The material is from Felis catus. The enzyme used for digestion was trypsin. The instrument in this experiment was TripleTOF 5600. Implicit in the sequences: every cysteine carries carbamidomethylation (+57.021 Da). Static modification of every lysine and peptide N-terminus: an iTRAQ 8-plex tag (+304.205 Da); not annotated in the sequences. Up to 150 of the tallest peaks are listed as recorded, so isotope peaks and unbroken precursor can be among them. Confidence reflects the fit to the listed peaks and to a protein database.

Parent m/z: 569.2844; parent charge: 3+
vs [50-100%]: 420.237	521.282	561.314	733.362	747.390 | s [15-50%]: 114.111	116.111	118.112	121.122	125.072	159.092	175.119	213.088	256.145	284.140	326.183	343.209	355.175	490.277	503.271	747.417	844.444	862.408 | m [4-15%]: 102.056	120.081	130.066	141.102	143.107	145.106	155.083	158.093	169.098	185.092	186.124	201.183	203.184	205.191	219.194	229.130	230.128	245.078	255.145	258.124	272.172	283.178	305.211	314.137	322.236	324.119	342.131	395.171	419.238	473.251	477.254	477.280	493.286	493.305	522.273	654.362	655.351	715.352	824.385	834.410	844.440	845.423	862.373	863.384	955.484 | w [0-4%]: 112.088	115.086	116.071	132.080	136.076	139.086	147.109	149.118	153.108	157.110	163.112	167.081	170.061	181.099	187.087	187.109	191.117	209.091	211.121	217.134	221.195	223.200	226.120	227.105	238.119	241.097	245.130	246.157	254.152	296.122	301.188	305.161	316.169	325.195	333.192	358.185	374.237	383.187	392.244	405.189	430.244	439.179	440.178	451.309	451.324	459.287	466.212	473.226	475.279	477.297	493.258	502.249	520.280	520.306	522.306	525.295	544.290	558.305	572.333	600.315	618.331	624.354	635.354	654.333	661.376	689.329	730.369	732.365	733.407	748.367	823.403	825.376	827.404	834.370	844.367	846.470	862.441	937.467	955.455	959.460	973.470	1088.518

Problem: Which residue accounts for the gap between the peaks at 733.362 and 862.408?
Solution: The residue mass of glutamate (E) is 129.043, which matches the gap of 129.046.

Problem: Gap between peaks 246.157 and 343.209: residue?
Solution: Difference 97.052, in line with proline (P) (residue mass 97.053).

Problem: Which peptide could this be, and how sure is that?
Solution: DTPDEPWAFPAR
How sure: 99%

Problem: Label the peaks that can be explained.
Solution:
mz,ion
175.12,y1
246.16,y2
343.21,y3
490.28,y4
561.31,y5
747.39,y6
844.44,y7
973.47,y8
1088.52,y9
420.24,b1
521.28,b2
618.33,b3
733.36,b4
862.41,b5
959.46,b6
157.11,y1-H2O
158.09,y1-NH3
229.13,y2-NH3
325.20,y3-H2O
326.18,y3-NH3
473.25,y4-NH3
544.29,y5-NH3
730.37,y6-NH3
827.40,y7-NH3
955.48,y8-H2O
503.27,b2-H2O
715.35,b4-H2O
392.24,a1
493.29,a2
834.41,a5
141.10,PA-CO internal
169.10,PA internal
185.09,PD-CO internal
213.09,PD internal
217.13,FP-CO internal
230.13,WA-CO internal
245.08,DE internal
245.13,FP internal
256.15,PW-CO internal
258.12,WA internal
284.14,PW internal
296.12,TPD-H2O internal
314.14,TPD internal
324.12,PDE-H2O internal
342.13,PDE internal
355.18,PWA internal
405.19,WAF internal
439.18,PDEP internal
102.06,immonium E
159.09,immonium W
305.21,whole tag
114.11,reporter ion
116.11,reporter ion
118.11,reporter ion
121.12,reporter ion

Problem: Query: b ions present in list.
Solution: b1, b2, b3, b4, b5 and b6.

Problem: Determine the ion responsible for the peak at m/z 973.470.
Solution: The peak at m/z 973.470 is y8: the last 8 residues (EPWAFPAR), charge 1+.